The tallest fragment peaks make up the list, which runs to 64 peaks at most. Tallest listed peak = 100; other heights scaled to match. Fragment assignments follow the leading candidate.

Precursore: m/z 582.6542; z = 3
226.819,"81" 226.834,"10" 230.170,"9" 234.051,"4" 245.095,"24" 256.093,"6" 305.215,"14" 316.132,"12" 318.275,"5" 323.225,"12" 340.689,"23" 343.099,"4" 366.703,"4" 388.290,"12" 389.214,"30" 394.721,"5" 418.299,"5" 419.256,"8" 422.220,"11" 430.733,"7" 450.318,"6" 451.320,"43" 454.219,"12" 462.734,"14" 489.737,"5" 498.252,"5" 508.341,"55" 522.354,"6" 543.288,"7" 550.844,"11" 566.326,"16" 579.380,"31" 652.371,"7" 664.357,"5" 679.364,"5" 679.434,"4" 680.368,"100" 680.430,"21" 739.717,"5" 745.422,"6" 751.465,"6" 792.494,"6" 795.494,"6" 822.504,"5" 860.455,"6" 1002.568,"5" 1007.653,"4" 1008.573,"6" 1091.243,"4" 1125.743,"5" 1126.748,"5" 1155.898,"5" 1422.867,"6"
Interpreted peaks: [(451.320, "y1"), (508.341, "y2"), (579.380, "y3"), (680.430, "y4"), (751.465, "y5"), (822.504, "y6"), (664.357, "y10++"), (419.256, "b1"), (566.326, "b2"), (680.368, "b3"), (860.455, "b5-CH4SO"), (652.371, "a3"), (245.095, "int(PM[Oxidation])"), (316.132, "int(PM[Oxidation]A)"), (305.215, "intact tag")]
Possible sequences: {"[TMTpro]-NFNPM[Oxidation]AATAGK[TMTpro]": "very strong"}
Monoisotopic mass: 1744.9427 Da; Precursor mass error: -1.1 ppm; Bonds covered: 9 of 10

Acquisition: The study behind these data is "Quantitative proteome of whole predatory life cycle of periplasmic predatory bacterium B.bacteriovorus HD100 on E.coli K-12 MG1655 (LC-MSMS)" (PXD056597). Species sampled: Bdellovibrio bacteriovorus HD100. Experimental condition: strain: HD100 and K-12 MG1655; material: cell pellet; genotype: wild type; medium: Ca/HEPES buffer. Enzyme used for proteolysis: trypsin. Spectra from Orbitrap Fusion Lumos.